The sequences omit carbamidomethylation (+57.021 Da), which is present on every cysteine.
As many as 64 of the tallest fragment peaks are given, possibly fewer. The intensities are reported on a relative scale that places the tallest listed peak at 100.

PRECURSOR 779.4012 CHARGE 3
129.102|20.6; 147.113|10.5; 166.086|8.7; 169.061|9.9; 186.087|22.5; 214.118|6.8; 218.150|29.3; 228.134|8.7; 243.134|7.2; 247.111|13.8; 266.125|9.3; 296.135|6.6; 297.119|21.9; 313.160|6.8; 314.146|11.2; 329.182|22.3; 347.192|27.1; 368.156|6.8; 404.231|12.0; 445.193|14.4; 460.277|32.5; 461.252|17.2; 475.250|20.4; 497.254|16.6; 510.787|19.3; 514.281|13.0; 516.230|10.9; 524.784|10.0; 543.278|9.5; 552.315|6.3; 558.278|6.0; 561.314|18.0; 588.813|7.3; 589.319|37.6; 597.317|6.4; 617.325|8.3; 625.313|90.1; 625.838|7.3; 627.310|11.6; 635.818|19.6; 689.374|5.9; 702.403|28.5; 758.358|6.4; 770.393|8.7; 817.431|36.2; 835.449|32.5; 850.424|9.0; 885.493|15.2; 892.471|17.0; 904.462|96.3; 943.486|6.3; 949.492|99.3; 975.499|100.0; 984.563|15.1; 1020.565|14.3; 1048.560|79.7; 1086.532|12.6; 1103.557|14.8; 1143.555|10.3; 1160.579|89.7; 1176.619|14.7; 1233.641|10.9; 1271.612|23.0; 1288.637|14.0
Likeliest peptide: VM(+15.99)IHQPLGGVQGQASDIEIEAK
Chance of being right: 0.99
Next best: nothing close
Molecular formula: C100H166N28O34S; Precursor mass error: -1.0 ppm; Intensity explained: 87%; Protein: ATP-dependent Clp protease proteolytic subunit (clpP, A0A2M8M9X5); Precursor neutral mass: 2335.182 Da
Ion assignments: y1-H2O at 129.102 | y1 at 147.113 | QG internal at 186.087 | GGV internal at 214.118 | y2 at 218.150 | VQ internal at 228.134 | IE internal at 243.134 | b2 at 247.111 | HQ internal at 266.125 | b5^2 at 313.160 | QGQ internal at 314.146 | y3-H2O at 329.182 | y3 at 347.192 | SDIE internal at 445.193 | y4 at 460.277 | b9^2 at 475.250 | b4 at 497.254 | b10^2 at 524.784 | y10-H2O^2 at 543.278 | PLGGVQ internal at 552.315 | b5-CH4SO at 561.314 | b11^2 at 588.813 | y5 at 589.319 | a5 at 597.317 | b12^2 at 617.325 | b5 at 625.313 | y12-H2O^2 at 635.818 | y6 at 702.403 | y7 at 817.431 | b7 at 835.449 | b9-CH4SO at 885.493 | b8 at 892.471 | y8 at 904.462 | b9 at 949.492 | y9 at 975.499 | b10-CH4SO at 984.563 | a10 at 1020.565 | b10 at 1048.560 | y10-NH3 at 1086.532 | y10 at 1103.557 | y11-NH3 at 1143.555 | y11 at 1160.579 | b11 at 1176.619 | b12 at 1233.641 | y12-NH3 at 1271.612 | y12 at 1288.637

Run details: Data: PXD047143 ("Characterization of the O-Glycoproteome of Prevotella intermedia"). Organism of origin: Prevotella intermedia ATCC 25611 = DSM 20706. The sample: strain: ATCC 25611. Cleavage enzyme: trypsin. Measurements were performed with Orbitrap Fusion Lumos as the instrument.